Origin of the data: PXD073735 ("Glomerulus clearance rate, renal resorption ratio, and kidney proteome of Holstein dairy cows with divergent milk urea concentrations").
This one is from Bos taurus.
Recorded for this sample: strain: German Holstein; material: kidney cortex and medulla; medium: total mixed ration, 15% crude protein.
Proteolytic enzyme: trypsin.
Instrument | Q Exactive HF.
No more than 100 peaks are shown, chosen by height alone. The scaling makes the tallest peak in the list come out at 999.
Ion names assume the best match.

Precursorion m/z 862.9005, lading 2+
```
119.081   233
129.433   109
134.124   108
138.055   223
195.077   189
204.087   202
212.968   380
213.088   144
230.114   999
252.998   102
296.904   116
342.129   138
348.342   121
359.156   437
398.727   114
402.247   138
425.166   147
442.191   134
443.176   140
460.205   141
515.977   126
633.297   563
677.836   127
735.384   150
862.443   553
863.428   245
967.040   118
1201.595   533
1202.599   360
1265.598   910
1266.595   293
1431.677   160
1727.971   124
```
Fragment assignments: 402.247 y3 +LNR, 735.384 y6 +EGF, 1265.598 y11, 633.297 y11++, 230.114 b2 +TQ, 359.156 b3 +E, 460.205 b4 +T, 1201.595 y11-CH4SO, 213.088 b2-NH3, 342.129 b3-NH3, 442.191 b4-H2O, 443.176 b4-NH3, 1202.599 y11-CH4SO M+1, 1266.595 y11 M+1
Likeliest peptide: TQETPSAQM[+15.9949]EGFLNR (probable)
Molecular formula: C71H113N21O27S
Explained intensity: 59%
Bonds covered: 5 of 14
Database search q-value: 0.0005
Organism: Bos taurus
Neutral mass: 1723.786 Da